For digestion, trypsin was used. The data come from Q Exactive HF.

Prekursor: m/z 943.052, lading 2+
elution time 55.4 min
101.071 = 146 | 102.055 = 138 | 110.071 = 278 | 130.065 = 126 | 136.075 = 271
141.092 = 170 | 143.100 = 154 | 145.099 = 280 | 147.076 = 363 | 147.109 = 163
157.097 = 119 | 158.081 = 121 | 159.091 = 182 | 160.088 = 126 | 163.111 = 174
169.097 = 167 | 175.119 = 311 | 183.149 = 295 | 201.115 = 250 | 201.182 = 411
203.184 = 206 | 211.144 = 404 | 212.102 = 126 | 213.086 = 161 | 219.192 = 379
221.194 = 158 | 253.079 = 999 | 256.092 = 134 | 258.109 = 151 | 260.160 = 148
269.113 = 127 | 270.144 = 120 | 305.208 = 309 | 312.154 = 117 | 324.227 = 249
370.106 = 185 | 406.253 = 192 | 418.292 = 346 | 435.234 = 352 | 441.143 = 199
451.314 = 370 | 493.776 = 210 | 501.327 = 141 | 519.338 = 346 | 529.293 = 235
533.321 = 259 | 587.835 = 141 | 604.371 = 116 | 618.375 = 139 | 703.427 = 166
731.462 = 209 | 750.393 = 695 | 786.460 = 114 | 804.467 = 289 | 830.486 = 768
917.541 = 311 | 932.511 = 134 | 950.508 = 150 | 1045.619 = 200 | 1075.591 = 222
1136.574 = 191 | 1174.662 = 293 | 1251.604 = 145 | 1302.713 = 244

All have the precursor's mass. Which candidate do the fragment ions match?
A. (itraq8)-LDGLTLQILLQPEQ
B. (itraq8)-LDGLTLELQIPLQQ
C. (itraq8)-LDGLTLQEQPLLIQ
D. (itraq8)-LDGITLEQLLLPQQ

C ((itraq8)-LDGLTLQEQPLLIQ). The number of matched b and y ions is 6 for A, 5 for B, 9 for C and 6 for D.

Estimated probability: 0.99
Explained peaks: 101.071: Imm-Q; 102.055: Imm-E; 147.076: y1; 260.160: y2; 418.292: b1; 533.321: b2; 703.427: b4; 786.460: b5-H2O; 804.467: b5; 1045.619: b7; 1174.662: b8; 1302.713: b9